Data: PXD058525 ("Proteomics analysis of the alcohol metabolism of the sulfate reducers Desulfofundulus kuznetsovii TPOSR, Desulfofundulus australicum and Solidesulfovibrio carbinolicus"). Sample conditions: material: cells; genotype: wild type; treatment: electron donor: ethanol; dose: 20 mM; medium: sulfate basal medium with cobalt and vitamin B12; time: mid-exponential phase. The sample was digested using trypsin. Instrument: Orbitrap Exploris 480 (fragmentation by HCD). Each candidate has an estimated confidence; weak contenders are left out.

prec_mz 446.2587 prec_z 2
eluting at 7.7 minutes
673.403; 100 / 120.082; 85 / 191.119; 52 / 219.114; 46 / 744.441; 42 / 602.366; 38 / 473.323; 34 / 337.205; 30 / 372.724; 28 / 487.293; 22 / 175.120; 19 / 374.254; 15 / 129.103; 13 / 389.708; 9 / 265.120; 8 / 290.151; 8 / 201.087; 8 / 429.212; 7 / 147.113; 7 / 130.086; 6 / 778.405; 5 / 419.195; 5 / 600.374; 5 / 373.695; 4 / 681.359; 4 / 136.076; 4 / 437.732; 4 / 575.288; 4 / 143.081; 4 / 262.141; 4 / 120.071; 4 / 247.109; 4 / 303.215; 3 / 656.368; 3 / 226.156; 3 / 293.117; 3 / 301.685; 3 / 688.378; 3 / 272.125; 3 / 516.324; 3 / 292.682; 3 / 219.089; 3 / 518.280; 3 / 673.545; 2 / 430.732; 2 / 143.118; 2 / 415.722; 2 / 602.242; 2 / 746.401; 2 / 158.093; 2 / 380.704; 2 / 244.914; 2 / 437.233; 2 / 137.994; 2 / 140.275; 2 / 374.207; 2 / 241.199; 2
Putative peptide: FAAEVAKR
Chance of being right: 0.99
Runners-up: none in contention
Modifications: none
Molecular formula: C40H66N12O11
Calculated mass: 890.4974 Da
Precursor mass error: +6.1 ppm
Cleavages seen: 7 of 7
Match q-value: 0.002
Protein: Glycolate oxidase subunit GlcD (C3Y92_09510, A0A4P6HL93)
Residues: 117-124
Measured neutral mass: 890.503 Da
Explained peaks:
| m/z | ion |
|---|---|
| 120.082 | Imm-F |
| 143.081 | internal AA |
| 158.093 | y1-NH3+ |
| 175.120 | y1+ |
| 191.119 | a2+ |
| 201.087 | internal AE |
| 219.114 | b2+ |
| 272.125 | internal AAE |
| 290.151 | b3+ |
| 292.682 | y5-H2O++ |
| 301.685 | y5++ |
| 303.215 | y2+ |
| 337.205 | y6++ |
| 372.724 | y7++ |
| 374.254 | y3+ |
| 419.195 | b4+ |
| 473.323 | y4+ |
| 602.366 | y5+ |
| 673.403 | y6+ |
| 744.441 | y7+ |